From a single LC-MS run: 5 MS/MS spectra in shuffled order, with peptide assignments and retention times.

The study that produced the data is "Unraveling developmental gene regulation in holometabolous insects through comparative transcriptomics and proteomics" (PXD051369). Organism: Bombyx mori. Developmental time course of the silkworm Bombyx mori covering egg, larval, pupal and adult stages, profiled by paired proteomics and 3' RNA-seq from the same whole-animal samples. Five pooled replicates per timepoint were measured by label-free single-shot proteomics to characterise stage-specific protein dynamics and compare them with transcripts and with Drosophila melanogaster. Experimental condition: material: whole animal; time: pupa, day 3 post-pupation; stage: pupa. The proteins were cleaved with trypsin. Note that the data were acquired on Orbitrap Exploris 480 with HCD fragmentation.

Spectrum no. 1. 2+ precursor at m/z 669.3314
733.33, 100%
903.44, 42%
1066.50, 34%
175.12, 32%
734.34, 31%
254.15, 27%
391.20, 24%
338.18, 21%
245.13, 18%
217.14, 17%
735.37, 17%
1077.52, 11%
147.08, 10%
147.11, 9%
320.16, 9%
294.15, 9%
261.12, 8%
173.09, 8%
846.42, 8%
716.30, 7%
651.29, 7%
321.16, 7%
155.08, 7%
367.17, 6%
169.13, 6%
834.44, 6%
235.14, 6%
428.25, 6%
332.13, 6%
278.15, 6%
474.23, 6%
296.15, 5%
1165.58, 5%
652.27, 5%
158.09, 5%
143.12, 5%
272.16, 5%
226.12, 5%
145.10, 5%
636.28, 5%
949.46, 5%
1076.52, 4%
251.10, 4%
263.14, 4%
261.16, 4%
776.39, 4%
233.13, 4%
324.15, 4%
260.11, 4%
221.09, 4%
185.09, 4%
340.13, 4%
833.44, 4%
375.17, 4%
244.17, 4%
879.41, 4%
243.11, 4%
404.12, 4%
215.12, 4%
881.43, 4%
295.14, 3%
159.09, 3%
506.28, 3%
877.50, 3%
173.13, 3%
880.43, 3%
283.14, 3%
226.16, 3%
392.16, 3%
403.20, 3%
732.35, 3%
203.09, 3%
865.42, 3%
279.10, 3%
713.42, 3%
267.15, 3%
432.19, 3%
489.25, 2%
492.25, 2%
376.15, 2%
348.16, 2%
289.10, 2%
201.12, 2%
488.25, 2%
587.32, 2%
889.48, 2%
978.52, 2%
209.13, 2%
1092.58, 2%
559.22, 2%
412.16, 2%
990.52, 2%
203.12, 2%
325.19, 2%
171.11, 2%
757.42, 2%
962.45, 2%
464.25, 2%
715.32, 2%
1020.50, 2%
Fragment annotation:
m/z 175.12: y1
m/z 636.28: y5
m/z 733.33: y6
m/z 367.17: y6(2+)
m/z 846.42: y7
m/z 903.44: y8
m/z 1066.50: y9
m/z 1165.58: y10
m/z 173.09: b2
m/z 272.16: b3
m/z 492.25: b5
m/z 158.09: y1-17
m/z 715.32: y6-18
m/z 716.30: y6-17
m/z 155.08: b2-18
m/z 254.15: b3-18
m/z 474.23: b5-18
m/z 587.32: b6-18
m/z 145.10: a2
m/z 244.17: a3
m/z 464.25: a5
m/z 143.12: int. GI-28
m/z 171.11: int. GI
m/z 173.13: int. TV-28
m/z 185.09: int. PS
m/z 201.12: int. TV
m/z 221.09: int. YG
m/z 235.14: int. VY-28
m/z 260.11: int. C[Carbamidomethyl]V
m/z 263.14: int. VY
m/z 320.16: int. VYG
m/z 559.22: int. PSC[Carbamidomethyl]VD
Best hit: ATVYGIPSC[Carbamidomethyl]VDR
Reliability: 99%
RT (min): 67.8

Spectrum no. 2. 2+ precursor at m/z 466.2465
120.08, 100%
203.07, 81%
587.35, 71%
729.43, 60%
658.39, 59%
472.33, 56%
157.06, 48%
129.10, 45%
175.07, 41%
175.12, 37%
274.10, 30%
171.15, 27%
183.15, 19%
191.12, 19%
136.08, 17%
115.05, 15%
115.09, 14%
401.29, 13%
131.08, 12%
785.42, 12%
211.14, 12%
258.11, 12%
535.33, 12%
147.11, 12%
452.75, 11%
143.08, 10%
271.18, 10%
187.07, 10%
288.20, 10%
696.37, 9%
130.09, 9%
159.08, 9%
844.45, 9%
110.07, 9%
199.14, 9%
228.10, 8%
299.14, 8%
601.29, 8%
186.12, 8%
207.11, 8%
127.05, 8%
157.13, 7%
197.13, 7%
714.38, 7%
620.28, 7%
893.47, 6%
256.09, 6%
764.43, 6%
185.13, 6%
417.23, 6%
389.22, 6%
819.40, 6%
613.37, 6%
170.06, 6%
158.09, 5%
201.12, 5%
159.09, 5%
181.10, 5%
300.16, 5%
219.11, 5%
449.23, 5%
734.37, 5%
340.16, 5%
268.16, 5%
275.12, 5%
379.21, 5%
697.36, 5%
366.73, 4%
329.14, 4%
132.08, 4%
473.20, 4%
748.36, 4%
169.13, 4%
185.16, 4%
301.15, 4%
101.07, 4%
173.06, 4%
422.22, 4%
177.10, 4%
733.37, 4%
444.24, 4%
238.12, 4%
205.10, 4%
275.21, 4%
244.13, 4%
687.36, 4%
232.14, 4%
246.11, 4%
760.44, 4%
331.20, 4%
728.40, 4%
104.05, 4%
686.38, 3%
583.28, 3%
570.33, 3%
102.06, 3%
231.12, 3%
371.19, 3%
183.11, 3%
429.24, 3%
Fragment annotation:
m/z 175.12: y1
m/z 288.20: y2
m/z 401.29: y3
m/z 472.33: y4
m/z 587.35: y5
m/z 658.39: y6
m/z 729.43: y7
m/z 844.45: y8
m/z 203.07: b2
m/z 274.10: b3
m/z 158.09: y1-17
m/z 271.18: y2-17
m/z 570.33: y5-17
m/z 256.09: b3-18
m/z 175.07: a2
m/z 246.11: a3
m/z 258.11: int. DAA
m/z 329.14: int. AADA
m/z 371.19: int. ADAL
Best hit: SDAADALLR
Reliability: 99%
RT (min): 57.2

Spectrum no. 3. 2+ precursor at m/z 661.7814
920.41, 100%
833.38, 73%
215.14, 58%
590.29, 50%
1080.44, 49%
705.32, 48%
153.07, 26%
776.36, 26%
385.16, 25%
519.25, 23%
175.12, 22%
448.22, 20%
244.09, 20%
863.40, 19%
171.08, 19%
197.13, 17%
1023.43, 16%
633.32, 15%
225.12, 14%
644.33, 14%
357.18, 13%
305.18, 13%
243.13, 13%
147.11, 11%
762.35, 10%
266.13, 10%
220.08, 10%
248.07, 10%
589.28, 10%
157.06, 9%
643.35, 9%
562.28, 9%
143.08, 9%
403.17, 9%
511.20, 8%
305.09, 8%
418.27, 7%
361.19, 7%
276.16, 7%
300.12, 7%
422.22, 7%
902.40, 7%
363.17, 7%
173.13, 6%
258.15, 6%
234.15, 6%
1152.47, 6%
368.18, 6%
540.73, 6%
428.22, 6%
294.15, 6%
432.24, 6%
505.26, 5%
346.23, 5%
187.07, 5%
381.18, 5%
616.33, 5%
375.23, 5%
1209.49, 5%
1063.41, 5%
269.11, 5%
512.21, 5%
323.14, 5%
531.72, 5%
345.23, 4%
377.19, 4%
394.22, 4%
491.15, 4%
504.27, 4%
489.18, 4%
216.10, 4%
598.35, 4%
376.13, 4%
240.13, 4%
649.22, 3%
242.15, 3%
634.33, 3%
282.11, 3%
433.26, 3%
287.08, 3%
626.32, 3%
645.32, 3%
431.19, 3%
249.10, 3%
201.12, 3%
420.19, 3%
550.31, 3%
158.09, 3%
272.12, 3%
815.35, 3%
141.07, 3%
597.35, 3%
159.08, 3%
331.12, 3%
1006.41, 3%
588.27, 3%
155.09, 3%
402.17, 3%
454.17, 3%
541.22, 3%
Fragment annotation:
m/z 175.12: y1
m/z 361.19: y3
m/z 448.22: y4
m/z 519.25: y5
m/z 590.29: y6
m/z 705.32: y7
m/z 776.36: y8
m/z 833.38: y9
m/z 920.41: y10
m/z 1080.44: y11
m/z 540.73: y11(2+)
m/z 243.13: b2
m/z 403.17: b3
m/z 158.09: y1-17
m/z 431.19: y4-17
m/z 902.40: y10-18
m/z 1063.41: y11-17
m/z 531.72: y11-18(2+)
m/z 225.12: b2-18
m/z 385.16: b3-18
m/z 215.14: a2
m/z 141.07: int. AS-18
m/z 143.08: int. AA
m/z 159.08: int. AS
m/z 187.07: int. AD
m/z 216.10: int. SGA
m/z 220.08: int. C[Carbamidomethyl]S-28
m/z 244.09: int. GAD
m/z 248.07: int. C[Carbamidomethyl]S
m/z 305.09: int. C[Carbamidomethyl]SG
m/z 331.12: int. SGAD
m/z 376.13: int. C[Carbamidomethyl]SGA
Best hit: ELC[Carbamidomethyl]SGADAASGER
Reliability: 90%
RT (min): 30.3

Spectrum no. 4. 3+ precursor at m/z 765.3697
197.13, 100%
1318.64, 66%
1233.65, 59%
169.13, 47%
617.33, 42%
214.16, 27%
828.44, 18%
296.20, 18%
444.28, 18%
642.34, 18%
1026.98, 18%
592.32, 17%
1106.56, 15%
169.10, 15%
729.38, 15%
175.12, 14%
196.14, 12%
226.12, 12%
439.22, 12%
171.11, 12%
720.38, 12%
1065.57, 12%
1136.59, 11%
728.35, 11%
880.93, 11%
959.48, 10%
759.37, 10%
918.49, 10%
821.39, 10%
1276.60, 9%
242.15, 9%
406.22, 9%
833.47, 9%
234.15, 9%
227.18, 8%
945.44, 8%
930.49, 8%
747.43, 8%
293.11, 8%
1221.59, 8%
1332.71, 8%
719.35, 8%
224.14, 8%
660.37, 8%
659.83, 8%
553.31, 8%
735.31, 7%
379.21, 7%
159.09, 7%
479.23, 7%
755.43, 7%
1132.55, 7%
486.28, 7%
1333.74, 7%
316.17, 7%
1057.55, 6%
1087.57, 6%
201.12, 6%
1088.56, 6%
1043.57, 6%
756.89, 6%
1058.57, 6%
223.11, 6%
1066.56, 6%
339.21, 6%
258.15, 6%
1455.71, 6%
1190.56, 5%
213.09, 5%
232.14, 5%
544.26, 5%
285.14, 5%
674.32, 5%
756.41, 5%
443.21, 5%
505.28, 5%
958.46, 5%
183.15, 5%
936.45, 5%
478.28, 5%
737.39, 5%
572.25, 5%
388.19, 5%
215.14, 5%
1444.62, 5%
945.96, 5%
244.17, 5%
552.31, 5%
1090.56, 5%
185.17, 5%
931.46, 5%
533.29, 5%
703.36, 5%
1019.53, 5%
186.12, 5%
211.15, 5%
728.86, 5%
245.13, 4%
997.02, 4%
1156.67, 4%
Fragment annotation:
m/z 175.12: y1
m/z 232.14: y2
m/z 379.21: y3
m/z 478.28: y4
m/z 592.32: y5
m/z 720.38: y6
m/z 833.47: y7
m/z 1019.53: y9
m/z 1106.56: y10
m/z 1221.59: y11
m/z 1318.64: y12
m/z 659.83: y12(2+)
m/z 1455.71: y13
m/z 728.35: y13(2+)
m/z 880.93: y16(2+)
m/z 945.44: y17(2+)
m/z 1026.98: y18(2+)
m/z 242.15: b2
m/z 958.46: b17(2+)
m/z 703.36: y6-17
m/z 1088.56: y10-18
m/z 719.35: y13-18(2+)
m/z 936.45: y17-18(2+)
m/z 224.14: b2-18
m/z 388.19: b3-17
m/z 674.32: b6-18
m/z 821.39: b7-18
m/z 1444.62: b13-17
m/z 214.16: a2
m/z 759.37: p-18(3+)
m/z 443.21: int. SAFH
Best hit: QLYESAFHPDSGELQNVFGR
Reliability: 99%
Likely interfering peptide: VPVPAFYIHVMQK, charge 2, m/z 764.92; its peaks: b2 197.13, b3 296.20, y3 406.22, y4 505.28, y5 642.34, y7 918.49, y10 1233.65, y11 1332.71
RT (min): 92.8

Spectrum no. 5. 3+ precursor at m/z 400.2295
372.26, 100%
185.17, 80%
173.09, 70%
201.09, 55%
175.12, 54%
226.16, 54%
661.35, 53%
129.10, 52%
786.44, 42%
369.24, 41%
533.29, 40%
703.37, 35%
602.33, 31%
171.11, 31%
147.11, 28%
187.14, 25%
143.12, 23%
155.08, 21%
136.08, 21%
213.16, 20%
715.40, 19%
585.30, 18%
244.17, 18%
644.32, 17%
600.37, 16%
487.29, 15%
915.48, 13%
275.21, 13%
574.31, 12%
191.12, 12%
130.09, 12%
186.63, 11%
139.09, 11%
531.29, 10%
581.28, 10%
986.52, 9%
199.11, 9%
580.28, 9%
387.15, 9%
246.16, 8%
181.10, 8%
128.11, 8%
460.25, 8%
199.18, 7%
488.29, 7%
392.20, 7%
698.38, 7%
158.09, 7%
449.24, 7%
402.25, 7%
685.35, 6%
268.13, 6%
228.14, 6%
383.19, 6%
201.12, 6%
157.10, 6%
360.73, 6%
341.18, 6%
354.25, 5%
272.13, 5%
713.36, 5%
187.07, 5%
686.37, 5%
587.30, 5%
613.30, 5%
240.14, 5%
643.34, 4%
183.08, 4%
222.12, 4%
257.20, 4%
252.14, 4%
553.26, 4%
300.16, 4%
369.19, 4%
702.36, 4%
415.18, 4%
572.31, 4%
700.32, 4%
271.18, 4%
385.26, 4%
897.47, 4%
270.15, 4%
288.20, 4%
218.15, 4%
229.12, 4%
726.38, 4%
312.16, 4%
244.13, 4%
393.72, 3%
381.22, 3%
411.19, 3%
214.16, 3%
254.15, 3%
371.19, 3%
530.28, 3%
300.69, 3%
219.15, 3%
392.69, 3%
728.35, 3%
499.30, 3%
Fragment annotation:
m/z 147.11: y1
m/z 275.21: y2
m/z 372.26: y3
m/z 186.63: y3(2+)
m/z 487.29: y4
m/z 600.37: y5
m/z 300.69: y5(2+)
m/z 715.40: y6
m/z 786.44: y7
m/z 393.72: y7(2+)
m/z 915.48: y8
m/z 986.52: y9
m/z 213.16: b2
m/z 129.10: y1-18
m/z 130.09: y1-17
m/z 257.20: y2-18
m/z 354.25: y3-18
m/z 897.47: y8-18
m/z 449.24: y8-18(2+)
m/z 185.17: a2
m/z 272.13: int. AEA
m/z 300.16: int. VAE
m/z 341.18: int. DPK
m/z 387.15: int. AEAD
m/z 415.18: int. ADID
Best hit: IVAEADIDPKK
Reliability: 99%
RT (min): 42.3